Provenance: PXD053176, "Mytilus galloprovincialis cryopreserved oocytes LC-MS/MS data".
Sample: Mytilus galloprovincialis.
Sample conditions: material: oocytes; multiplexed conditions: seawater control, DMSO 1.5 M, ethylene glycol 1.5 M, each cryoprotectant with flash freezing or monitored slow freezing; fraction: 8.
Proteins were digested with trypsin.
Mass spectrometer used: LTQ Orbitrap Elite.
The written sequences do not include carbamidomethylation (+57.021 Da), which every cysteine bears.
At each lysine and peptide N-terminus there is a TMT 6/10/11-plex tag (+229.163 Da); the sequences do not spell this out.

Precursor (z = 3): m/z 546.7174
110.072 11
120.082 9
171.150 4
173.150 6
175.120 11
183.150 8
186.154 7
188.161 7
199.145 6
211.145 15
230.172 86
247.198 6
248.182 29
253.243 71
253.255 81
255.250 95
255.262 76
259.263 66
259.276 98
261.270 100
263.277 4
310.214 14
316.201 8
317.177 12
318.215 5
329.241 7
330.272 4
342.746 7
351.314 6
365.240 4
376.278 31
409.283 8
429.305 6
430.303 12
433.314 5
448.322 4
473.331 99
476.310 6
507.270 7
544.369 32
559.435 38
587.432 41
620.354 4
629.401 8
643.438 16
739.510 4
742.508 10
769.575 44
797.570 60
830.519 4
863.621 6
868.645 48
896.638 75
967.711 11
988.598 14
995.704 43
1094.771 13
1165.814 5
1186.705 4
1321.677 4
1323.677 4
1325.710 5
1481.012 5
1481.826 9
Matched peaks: {"y1 +K": 376.278, "y2 +P": 473.331, "y3 +A": 544.369, "y4 +V": 643.438, "y5 +V": 742.508, "b1 +K": 587.432, "b2^2+ +P": 342.746, "b3 +L": 797.570, "b4 +V": 896.638, "b5 +V": 995.704, "b6 +V": 1094.771, "b7 +A": 1165.814, "a1": 559.435, "a3": 769.575, "a4": 868.645, "a5": 967.711, "internal PLV": 310.214, "internal PLVV": 409.283, "cleaved tag": 230.172}
ID: KPLVVVAPK (0.99)
Modified residues: only the fixed ones
Formula: C70[13C]12H143N14[15N]3O16
Error: +5.6 ppm
Bond coverage: 8 of 8
Observed mass: 1637.130 Da
Stretches of unproven order: none